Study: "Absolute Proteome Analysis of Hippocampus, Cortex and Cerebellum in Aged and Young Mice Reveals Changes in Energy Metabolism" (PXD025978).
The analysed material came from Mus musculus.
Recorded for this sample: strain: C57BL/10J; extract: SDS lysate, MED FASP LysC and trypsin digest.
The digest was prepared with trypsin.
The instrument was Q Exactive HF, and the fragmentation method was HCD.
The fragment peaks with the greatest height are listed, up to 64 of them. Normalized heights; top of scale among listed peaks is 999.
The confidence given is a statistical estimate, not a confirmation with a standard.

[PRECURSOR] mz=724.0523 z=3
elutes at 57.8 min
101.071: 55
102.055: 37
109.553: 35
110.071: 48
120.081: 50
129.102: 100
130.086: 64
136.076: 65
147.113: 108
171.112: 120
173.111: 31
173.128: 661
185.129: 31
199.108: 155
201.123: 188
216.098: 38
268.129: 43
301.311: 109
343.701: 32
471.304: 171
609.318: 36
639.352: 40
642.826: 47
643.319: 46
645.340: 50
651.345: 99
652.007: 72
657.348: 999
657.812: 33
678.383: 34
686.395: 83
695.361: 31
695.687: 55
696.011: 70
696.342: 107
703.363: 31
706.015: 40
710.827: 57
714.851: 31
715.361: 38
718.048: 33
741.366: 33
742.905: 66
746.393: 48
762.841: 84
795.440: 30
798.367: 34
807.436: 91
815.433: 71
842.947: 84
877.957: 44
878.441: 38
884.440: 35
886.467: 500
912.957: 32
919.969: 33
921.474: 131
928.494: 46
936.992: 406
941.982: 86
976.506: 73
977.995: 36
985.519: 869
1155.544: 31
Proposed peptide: SLPTSAEERISALESQPARK (0.99)
PTMs: none
Chemical formula: C91H156N28O33
Precursor mass error: -1.8 ppm
Matched intensity: 72%
Source protein: Protein PRRC2C (Prrc2c, Q3TLH4)
Residues: 878-897
Order taken from the database: S1-L2, R9-L13, S15-Q16, P17-R19
Explained peaks: y1 (147.113); y4 (471.304); y6 (686.395); y6(2+) (343.701); y7 (815.433); y12(2+) (678.383); y13(2+) (742.905); y14(2+) (807.436); y15(2+) (842.947); y16(2+) (886.467); y17(2+) (936.992); y18(2+) (985.519); y18(3+) (657.348); b2 (201.123); y1-H2O (129.102); y1-NH3 (130.086); y16-NH3(2+) (877.957); y18-H2O(2+) (976.506); a2 (173.128); parent-H2O(3+) (718.048); PT-CO internal (171.112); AL internal (185.129); PT internal (199.108); SQ internal (216.098); imm(Q) (101.071); imm(E) (102.055)